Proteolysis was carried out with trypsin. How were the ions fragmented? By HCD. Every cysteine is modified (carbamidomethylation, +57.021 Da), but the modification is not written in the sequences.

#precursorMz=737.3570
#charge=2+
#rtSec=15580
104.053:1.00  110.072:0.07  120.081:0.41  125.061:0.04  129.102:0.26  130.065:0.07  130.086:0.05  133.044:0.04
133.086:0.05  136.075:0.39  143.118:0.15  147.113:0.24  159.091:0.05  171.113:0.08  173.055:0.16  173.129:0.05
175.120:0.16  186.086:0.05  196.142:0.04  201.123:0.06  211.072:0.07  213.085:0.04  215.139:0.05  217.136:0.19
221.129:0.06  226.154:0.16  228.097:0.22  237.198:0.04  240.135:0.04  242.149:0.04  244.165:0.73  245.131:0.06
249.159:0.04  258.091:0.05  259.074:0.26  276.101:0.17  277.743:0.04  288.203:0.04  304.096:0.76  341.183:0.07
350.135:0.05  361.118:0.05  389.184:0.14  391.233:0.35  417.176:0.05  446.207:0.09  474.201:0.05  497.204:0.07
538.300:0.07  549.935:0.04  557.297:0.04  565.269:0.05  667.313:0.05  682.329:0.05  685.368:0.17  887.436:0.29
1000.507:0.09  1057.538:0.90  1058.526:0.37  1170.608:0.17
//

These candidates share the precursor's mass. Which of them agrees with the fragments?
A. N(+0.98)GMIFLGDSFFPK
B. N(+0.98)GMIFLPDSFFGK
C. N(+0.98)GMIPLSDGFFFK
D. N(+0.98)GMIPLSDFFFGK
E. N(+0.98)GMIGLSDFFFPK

Selected: E, N(+0.98)GMIGLSDFFFPK. b and y ions matched: 9 for A, 6 for B, 6 for C, 6 for D and 13 for E.

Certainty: 99%
Interpreted peaks: imm. M = 104.053, imm. F = 120.081, y_1-H2O = 129.102, y_1-NH3 = 130.086, internal IG-CO = 143.118, y_1 = 147.113, internal IG = 171.113, b_2 = 173.055, internal LS-CO = 173.129, internal LS = 201.123, internal MI-CO = 217.136, y_2-H2O = 226.154, y_2 = 244.165, internal MI = 245.131, a_3 = 276.101, b_3 = 304.096, internal SDF = 350.135, a_4 = 389.184, y_3 = 391.233, b_4 = 417.176, a_5 = 446.207, b_5 = 474.201, internal SDFF = 497.204, y_4 = 538.300, y_5 = 685.368, y_7 = 887.436, y_8 = 1000.507, y_9 = 1057.538, y_10 = 1170.608